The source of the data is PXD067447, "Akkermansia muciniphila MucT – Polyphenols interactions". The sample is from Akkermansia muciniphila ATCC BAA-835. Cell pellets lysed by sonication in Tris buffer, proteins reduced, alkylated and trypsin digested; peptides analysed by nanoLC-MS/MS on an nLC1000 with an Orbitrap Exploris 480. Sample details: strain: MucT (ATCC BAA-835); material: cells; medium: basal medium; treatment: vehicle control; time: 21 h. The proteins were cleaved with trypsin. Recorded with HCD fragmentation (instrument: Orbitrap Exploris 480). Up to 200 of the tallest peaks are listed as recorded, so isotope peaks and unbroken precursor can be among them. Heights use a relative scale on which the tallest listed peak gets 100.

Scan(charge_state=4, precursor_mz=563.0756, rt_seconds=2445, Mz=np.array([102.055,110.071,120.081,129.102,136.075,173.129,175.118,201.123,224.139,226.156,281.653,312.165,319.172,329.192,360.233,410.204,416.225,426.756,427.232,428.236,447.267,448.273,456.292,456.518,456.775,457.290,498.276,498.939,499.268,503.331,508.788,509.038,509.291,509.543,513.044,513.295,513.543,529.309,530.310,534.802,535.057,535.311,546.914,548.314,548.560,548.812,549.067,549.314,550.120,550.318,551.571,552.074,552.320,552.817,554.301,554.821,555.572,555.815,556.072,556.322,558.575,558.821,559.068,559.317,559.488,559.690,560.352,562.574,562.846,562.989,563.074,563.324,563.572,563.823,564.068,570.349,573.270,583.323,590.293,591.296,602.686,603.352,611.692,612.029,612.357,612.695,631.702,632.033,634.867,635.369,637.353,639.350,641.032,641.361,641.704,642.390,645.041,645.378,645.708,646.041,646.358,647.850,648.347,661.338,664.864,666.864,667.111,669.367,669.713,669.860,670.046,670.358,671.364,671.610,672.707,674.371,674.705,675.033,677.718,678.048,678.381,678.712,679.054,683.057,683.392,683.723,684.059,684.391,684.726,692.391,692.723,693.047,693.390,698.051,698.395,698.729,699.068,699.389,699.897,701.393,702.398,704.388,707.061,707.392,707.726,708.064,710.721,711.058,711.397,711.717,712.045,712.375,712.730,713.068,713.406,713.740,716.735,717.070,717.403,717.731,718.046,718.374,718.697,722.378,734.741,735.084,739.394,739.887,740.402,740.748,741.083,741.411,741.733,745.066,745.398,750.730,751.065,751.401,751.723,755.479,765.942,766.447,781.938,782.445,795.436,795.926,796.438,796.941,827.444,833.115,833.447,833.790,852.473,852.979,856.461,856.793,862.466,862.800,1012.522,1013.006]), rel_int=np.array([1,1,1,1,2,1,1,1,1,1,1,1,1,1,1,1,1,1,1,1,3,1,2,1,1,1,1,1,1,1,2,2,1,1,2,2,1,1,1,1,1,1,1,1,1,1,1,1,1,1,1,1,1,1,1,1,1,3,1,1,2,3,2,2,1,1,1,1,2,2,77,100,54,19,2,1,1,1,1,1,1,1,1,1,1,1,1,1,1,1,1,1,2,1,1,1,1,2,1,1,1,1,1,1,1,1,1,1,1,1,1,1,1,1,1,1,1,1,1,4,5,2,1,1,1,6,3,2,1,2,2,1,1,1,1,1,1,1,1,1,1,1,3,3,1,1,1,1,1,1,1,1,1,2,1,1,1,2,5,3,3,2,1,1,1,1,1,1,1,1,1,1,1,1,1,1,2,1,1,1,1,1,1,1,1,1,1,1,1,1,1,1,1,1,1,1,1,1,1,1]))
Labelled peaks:
175.118  y1 +R
329.192  y3 +PG
416.225  y4 +S
529.309  y5 +L
642.390  y6 +L
755.479  y7 +I
456.292  y8^2+ +R
570.349  y10^2+ +LD
634.867  y11^2+ +E
699.389  y12^2+ +E
683.723  y17^3+
513.044  y17^4+
712.730  y18^3+ +S
534.802  y18^4+
201.123  b2 +IS
583.323  b5 +PER
426.756  b7^2+ +IR
669.860  b11^2+
498.939  b12^3+ +R
612.029  b15^3+ +ILL
641.032  b16^3+ +S
692.391  b18^3+ +PG
312.165  y3-NH3
661.338  b11-NH3^2+
739.394  b12-NH3^2+
795.436  b13-H2O^2+
795.926  b13-NH3^2+
852.473  b14-NH3^2+
173.129  a2
558.575  precursor-H2O^4+
558.821  precursor-NH3^4+
563.074  precursor^4+
102.055  E immonium
513.295  y17^4+ isotope
513.543  y17^4+ 2nd isotope
530.310  y5 isotope
535.057  y18^4+ isotope
535.311  y18^4+ 2nd isotope
559.068  precursor-NH3^4+ isotope
559.317  precursor-NH3^4+ 2nd isotope
563.324  precursor^4+ isotope
563.572  precursor^4+ 2nd isotope
563.823  precursor^4+ 3rd isotope
635.369  y11^2+ isotope
641.361  b16^3+ isotope
670.358  b11^2+ isotope
684.059  y17^3+ isotope
684.391  y17^3+ 2nd isotope
684.726  y17^3+ 3rd isotope
692.723  b18^3+ isotope
699.897  y12^2+ isotope
713.068  y18^3+ isotope
713.406  y18^3+ 2nd isotope
713.740  y18^3+ 3rd isotope
852.979  b14-NH3^2+ isotope
Hits: {"ISPERIREELDRILLSPGR": "near certain"}
Elemental formula: C97H169N31O30
Error: +3.6 ppm
Share of listed intensity explained: 71%
Bond coverage: 13 of 18
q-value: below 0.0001
Taxon: Akkermansia muciniphila
Precursor neutral mass: 2248.273 Da
Likely interfering peptide: KPSNYATDVFRPLFDRLEVLSGRK/5 at m/z 562.51, with b2 226.156, y3 360.233, b4 427.232, y4 447.267, y5 560.352, b5 590.293